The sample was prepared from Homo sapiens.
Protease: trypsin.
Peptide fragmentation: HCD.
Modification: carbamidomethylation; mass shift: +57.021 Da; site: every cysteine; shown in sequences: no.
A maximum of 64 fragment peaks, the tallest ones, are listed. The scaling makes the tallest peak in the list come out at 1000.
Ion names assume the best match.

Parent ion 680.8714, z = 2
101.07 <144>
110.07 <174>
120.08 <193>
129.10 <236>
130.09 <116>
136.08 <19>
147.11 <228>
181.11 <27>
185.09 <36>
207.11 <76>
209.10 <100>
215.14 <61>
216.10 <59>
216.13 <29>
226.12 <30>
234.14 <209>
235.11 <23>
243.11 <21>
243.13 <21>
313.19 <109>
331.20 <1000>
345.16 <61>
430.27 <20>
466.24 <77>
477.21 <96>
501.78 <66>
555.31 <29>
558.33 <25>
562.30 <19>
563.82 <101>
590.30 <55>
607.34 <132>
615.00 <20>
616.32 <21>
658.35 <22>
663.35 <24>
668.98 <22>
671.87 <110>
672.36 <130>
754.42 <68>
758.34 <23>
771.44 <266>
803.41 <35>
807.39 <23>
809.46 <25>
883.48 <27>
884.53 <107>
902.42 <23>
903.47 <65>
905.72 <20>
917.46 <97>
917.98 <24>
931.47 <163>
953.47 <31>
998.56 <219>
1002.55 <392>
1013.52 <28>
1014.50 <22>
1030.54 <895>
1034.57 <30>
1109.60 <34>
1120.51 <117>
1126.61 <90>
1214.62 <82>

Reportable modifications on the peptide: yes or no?
No.

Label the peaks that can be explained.
101.07 is imm(Q), 120.08 is imm(F), 129.10 is y1-H2O, 130.09 is y1-NH3, 147.11 is y1, 185.09 is internal PS, 207.11 is a2, 216.10 is internal SQ, 216.13 is y2-H2O, 234.14 is y2, 235.11 is b2, 243.11 is internal QN, 313.19 is y3-H2O, 331.20 is y3, 345.16 is b3-H2O, 430.27 is y4, 466.24 is b8²⁺, 477.21 is b4, 555.31 is y10-NH3²⁺, 558.33 is y5, 562.30 is a5, 563.82 is y10²⁺, 590.30 is b5, 607.34 is y11²⁺, 671.87 is p-H2O²⁺, 672.36 is p-NH3²⁺, 754.42 is y7-NH3, 771.44 is y7, 803.41 is b7, 884.53 is y8, 931.47 is b8, 998.56 is y9, 1002.55 is a9, 1013.52 is b9-NH3, 1030.54 is b9, 1109.60 is b10-H2O, 1214.62 is b11

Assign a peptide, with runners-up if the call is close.
FSQNIGRQVPSK
Confidence: very high, 99%
Close rivals: -